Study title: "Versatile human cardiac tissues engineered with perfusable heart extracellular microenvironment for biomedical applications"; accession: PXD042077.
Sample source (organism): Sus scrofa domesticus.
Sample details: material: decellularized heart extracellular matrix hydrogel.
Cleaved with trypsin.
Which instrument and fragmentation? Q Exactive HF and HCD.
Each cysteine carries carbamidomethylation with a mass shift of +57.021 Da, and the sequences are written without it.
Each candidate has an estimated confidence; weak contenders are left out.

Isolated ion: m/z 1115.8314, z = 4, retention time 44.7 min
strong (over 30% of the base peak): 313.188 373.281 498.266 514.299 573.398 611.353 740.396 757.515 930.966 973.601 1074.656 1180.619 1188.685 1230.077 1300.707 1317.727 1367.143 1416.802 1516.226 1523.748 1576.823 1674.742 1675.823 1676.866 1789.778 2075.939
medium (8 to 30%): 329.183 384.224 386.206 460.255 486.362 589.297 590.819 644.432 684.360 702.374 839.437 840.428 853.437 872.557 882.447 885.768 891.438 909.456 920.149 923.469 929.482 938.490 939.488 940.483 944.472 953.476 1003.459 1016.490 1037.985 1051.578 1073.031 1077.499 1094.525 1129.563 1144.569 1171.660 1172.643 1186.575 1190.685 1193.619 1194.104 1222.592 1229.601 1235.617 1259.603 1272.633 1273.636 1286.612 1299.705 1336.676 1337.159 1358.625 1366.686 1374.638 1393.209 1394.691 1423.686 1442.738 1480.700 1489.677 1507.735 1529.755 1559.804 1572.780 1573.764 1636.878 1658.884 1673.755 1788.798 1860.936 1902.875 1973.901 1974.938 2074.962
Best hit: AGISGKPEPTIEWYKDDKELQTNALVCVENTTDLASILIK, 99%
Formula: C197H319N49O66S | Monoisotopic mass: 4459.2832 Da | Matched intensity: 48% | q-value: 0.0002
Peaks accounted for: 373.281 is y_3 | 486.362 is y_4 | 573.398 is y_5 | 644.432 is y_6 | 757.515 is y_7 | 872.557 is y_8 | 973.601 is y_9 | 1074.656 is y_10 | 1188.685 is y_11 | 1317.727 is y_12 | 1416.802 is y_13 | 1576.823 is y_14 | 1860.936 is y_32^2 | 329.183 is b_4 | 386.206 is b_5 | 514.299 is b_6 | 611.353 is b_7 | 740.396 is b_8 | 938.490 is b_10 | 1051.578 is b_11 | 1180.619 is b_12 | 590.819 is b_12^2 | 1366.686 is b_13 | 1529.755 is b_14 | 944.472 is b_17^2 | 1073.031 is b_19^2 | 1129.563 is b_20^2 | 1193.619 is b_21^2 | 1336.676 is b_24^2 | 891.438 is b_24^3 | 1393.209 is b_25^2 | 1442.738 is b_26^2 | 1171.660 is y_11-NH3 | 1299.705 is y_12-H2O | 1300.707 is y_12-NH3 | 1559.804 is y_14-NH3 | 1658.884 is y_15-NH3 | 1235.617 is b_22-NH3^2 | 939.488 is b_10 M+1 | 940.483 is b_10 M+2